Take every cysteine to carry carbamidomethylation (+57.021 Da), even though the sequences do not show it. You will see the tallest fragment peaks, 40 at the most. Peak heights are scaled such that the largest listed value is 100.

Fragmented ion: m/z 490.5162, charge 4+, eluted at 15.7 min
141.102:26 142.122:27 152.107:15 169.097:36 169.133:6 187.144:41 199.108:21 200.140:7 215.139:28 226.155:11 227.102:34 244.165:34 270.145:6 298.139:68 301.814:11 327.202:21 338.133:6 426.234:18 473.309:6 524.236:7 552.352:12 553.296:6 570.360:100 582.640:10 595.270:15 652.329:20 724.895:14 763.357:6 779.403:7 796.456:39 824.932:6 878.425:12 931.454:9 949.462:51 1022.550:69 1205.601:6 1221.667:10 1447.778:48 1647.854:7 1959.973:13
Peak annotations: PA-CO internal = 141.102, PA internal = 169.097, a_2 = 187.144, TP internal = 199.108, AK internal = 200.140, b_2 = 215.139, y_2-H2O = 226.155, EP internal = 227.102, y_2 = 244.165, TPA internal = 270.145, PAE internal = 298.139, PTK internal = 327.202, PEAK internal = 426.234, y_4 = 473.309, PAEPE internal = 524.236, y_5-H2O = 552.352, PEPTK internal = 553.296, y_5 = 570.360, PAEPEA internal = 595.270, PEAKPE internal = 652.329, y_7 = 796.456, y_9 = 1022.550, y_13 = 1447.778, y_15 = 1647.854
Shortlist: {"LTPAEPEAKPEPEPTKPK": 0.99}
Formula: C88H143N21O29 | Calculated mass: 1958.0361 Da | Bonds covered: 8 of 17 | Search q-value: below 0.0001 | Protein: Oxidoreductase-like domain-containing protein (SMACR_03262, A0A8S9A2C5) | Location: 94-111 | Organism: Sordaria macrospora | Measured neutral mass: 1958.036 Da | Residues the ladder does not order: L1-T2, A4-E5, P6-K9, P10-E11, P12-E13, T15-K16, P17-K18

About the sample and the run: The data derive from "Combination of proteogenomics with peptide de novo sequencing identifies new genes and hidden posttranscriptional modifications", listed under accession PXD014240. Biological source: Sordaria macrospora. Conditions of this sample: strain: R19027 (wild type); genotype: wild type; genome: PRJNA391581; material: mycelium; time: 7 days; medium: BMM liquid medium; method: trypsin digestion, pH 8. Digested with trypsin.